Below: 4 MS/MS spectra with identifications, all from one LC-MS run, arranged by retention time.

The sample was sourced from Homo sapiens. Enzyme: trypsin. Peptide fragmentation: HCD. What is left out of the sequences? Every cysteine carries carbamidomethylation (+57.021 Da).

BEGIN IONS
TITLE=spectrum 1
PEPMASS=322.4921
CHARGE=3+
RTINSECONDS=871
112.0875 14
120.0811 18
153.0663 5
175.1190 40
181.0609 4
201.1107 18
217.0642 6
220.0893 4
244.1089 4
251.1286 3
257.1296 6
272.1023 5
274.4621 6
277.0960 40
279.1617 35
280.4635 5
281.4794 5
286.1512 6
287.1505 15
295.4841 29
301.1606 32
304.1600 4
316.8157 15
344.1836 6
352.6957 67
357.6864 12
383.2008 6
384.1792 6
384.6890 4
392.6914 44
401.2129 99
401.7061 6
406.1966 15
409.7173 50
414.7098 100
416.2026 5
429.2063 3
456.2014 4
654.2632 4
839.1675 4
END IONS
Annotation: imm R-NH3 112.09 | imm F 120.08 | y1 175.12 | y3^2 201.11 | y4^2 279.16 | y2-H2O 286.15 | precursor-CH4SO^3 301.16 | y2 304.16 | precursor-NH3^3 316.82 | y5-NH3^2 344.18 | y5^2 352.70 | y3-H2O 383.20 | y3 401.21 | y6^2 409.72
Call: M[Oxidation]NFRPER (confidence 99%)
Monoisotopic mass: 964.4549 Da
Mass error: -0.4 ppm
Observed mass: 964.454 Da

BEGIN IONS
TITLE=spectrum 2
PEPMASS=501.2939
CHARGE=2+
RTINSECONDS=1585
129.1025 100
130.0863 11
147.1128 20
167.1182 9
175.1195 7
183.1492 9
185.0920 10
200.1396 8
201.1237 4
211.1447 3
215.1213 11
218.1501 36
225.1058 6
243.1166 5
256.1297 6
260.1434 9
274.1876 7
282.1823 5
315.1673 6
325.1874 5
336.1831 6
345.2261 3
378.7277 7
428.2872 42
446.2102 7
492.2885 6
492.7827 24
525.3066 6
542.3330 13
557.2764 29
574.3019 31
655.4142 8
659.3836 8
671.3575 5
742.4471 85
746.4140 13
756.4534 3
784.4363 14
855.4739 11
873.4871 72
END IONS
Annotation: y1-H2O 129.10 | y1-NH3 130.09 | y1 147.11 | internal PI-CO 183.15 | y2-H2O 200.14 | y2-NH3 201.12 | internal PI 211.14 | y2 218.15 | b2-NH3 243.12 | b2 260.14 | internal PIA 282.18 | internal SLN 315.17 | internal LNP 325.19 | b6^2 336.18 | y4 428.29 | internal MSLN 446.21 | precursor-H2O^2 492.29 | precursor-NH3^2 492.78 | y5-NH3 525.31 | y5 542.33 | b5-NH3 557.28 | b5 574.30 | y6 655.41 | b6 671.36 | y7 742.45 | b7 784.44 | b8 855.47 | y8 873.49
Call: KMSLNPIAK (confidence 99%)
Monoisotopic mass: 1000.5739 Da
Mass error: -0.7 ppm
Observed mass: 1000.573 Da

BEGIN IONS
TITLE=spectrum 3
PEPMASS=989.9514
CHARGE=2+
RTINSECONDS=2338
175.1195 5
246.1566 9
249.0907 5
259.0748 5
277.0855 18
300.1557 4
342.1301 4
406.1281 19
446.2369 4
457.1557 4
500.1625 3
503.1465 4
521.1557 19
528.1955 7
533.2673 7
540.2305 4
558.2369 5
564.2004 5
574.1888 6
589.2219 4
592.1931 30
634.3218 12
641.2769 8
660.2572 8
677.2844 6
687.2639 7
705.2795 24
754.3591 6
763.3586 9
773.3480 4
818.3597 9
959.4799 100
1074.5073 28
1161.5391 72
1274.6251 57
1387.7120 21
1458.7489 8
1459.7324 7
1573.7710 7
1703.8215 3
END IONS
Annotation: y1 175.12 | y2 246.16 | a2 249.09 | b2-H2O 259.07 | b2 277.09 | internal DAL 300.16 | b3-CH4SO 342.13 | b3 406.13 | y4 446.24 | b4-CH4SO 457.16 | b4-H2O 503.15 | b4 521.16 | b5-CH4SO 528.20 | y5 533.27 | a5 564.20 | b5 592.19 | y6 634.32 | b6-CH4SO 641.28 | a6 677.28 | b6-H2O 687.26 | b6 705.28 | b7-CH4SO 754.36 | y7 763.36 | b7 818.36 | y9 959.48 | y10 1074.51 | y11 1161.54 | y12 1274.63 | y13 1387.71 | y14 1458.75 | y15 1573.77
Call: M[Oxidation]EEDALLSDPVETSAEAR (confidence 99%)
Monoisotopic mass: 1977.8837 Da
Mass error: +2.3 ppm
Observed mass: 1977.888 Da

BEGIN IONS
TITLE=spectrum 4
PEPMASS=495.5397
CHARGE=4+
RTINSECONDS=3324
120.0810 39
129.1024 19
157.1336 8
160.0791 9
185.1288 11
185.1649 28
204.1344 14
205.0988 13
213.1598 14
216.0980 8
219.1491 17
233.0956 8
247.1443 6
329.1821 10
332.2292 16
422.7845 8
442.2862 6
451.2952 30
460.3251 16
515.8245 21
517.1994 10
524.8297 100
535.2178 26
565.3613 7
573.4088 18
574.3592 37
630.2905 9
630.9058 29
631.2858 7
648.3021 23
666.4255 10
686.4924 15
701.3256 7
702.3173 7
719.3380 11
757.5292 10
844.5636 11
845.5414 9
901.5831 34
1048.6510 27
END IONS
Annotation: imm F 120.08 | y1-H2O 129.10 | internal LA-CO 157.13 | internal LA 185.13 | internal LV-CO 185.16 | y2 204.13 | a2 205.10 | internal LV 213.16 | internal TN 216.10 | internal VF-CO 219.15 | b2 233.10 | internal VF 247.14 | internal TNL 329.18 | y3 332.23 | y8^2 422.78 | y9-H2O^2 442.29 | y9^2 451.30 | y4 460.33 | y10-H2O^2 515.82 | y10^2 524.83 | b5 535.22 | y11-H2O^2 565.36 | y5 573.41 | y11^2 574.36 | b6-H2O 630.29 | y12^2 630.91 | b6 648.30 | y13^2 666.43 | y6 686.49 | b7-H2O 701.33 | b7-NH3 702.32 | b7 719.34 | y7 757.53 | y8 844.56 | y9 901.58 | y10 1048.65
Call: MTSTNLALVFGSALLKKGK (confidence 99%)
Monoisotopic mass: 1978.1285 Da
Mass error: +0.6 ppm
Observed mass: 1978.130 Da